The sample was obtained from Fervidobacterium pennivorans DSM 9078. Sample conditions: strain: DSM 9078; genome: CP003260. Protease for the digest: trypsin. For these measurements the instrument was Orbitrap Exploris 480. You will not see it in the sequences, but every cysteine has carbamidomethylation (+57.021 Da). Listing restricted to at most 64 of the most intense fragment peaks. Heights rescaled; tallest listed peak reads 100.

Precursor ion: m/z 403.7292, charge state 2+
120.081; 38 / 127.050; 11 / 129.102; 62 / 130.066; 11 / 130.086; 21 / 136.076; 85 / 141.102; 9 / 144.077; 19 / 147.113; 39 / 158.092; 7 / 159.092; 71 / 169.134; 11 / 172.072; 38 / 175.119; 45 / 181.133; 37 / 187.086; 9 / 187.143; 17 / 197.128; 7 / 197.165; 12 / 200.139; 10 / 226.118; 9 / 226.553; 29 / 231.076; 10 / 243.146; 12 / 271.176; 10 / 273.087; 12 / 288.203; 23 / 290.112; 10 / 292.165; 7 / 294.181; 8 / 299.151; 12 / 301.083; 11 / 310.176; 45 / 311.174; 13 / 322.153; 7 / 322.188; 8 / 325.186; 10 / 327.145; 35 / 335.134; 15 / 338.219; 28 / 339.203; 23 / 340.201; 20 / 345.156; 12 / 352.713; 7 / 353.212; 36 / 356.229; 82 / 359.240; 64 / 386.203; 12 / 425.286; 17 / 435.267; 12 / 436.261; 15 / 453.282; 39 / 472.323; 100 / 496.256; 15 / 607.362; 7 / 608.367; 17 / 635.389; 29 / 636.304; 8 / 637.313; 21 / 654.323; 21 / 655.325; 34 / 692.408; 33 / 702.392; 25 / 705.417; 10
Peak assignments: 175.119 = y1+; 288.203 = y2+; 359.240 = y3+; 472.323 = y4+; 635.389 = y5+; 692.408 = y6+; 172.072 = b2+; 335.134 = b3+; 158.092 = y1-NH3+; 271.176 = y2-NH3+; 144.077 = a2+; 136.076 = immonium Y
Possible peptides:
1) NGYLALR - 99%
Molecular formula: C36H59N11O10 | Precursor error: -1.0 ppm | Share of listed intensity explained: 31% | Backbone bonds with an ion: 6 of 6 | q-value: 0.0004 | Source protein: Cytosine deaminase-like metal-dependent hydrolase (Ferpe_0759, H9UBI4) | Taxon: Fervidobacterium pennivorans